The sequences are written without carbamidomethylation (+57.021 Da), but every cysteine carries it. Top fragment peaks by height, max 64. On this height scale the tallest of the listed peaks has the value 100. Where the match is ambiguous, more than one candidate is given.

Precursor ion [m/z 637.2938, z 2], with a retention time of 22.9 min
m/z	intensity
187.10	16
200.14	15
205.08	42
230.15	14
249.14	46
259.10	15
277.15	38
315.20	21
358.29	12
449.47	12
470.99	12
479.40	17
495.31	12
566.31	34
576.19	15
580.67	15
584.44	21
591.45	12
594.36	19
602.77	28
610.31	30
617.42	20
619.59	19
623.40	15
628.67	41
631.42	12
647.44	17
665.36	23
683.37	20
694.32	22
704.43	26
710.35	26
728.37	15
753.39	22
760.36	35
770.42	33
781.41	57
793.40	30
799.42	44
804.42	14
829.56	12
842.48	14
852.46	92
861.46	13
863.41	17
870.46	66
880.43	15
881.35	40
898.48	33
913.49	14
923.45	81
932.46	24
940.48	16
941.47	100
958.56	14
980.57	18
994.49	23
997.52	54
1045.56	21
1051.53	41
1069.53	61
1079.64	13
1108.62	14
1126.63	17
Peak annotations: 187.10: y2-18, 205.08: y2, 249.14: a2, 259.10: b2-18, 277.15: b2, 315.20: y3-18, 358.29: b3-18, 591.45: b5, 628.67: parent-18(2+), 665.36: y7-18, 683.37: y7, 710.35: b6-18, 728.37: b6, 753.39: y8-17, 770.42: y8, 781.41: b7-18, 799.42: b7, 842.48: a8, 852.46: b8-18, 870.46: b8, 880.43: y9-18, 898.48: y9, 913.49: a9, 923.45: b9-18, 941.47: b9, 997.52: y10, 1051.53: b10-18, 1069.53: b10, 1108.62: b11-18, 1126.63: b11
Peptide call: EFVQSHAAAQGE
Certainty: 0.99
Modified residues: none
Molecular formula: C54H80N16O20
Calculated monoisotopic mass: 1272.5735 Da
Matched intensity: 62%
Backbone bonds with an ion: 10 of 11
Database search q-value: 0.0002
Measured neutral mass: 1272.573 Da

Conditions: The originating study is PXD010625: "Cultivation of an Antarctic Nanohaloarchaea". Experimental condition: run type: fraction series; organism: Candidatus Nanohaloarchaeum antarcticus with Halorubrum lacusprofundi (enrichment co-culture); material: cells (whole cell protein extract); extract: SDS-PAGE gel slice, in-gel trypsin digest; fraction: gel slice below 52 kDa. The digestion used trypsin. These spectra were measured on Orbitrap Fusion Lumos. Expect fragment mass errors of up to 0.5 m/z.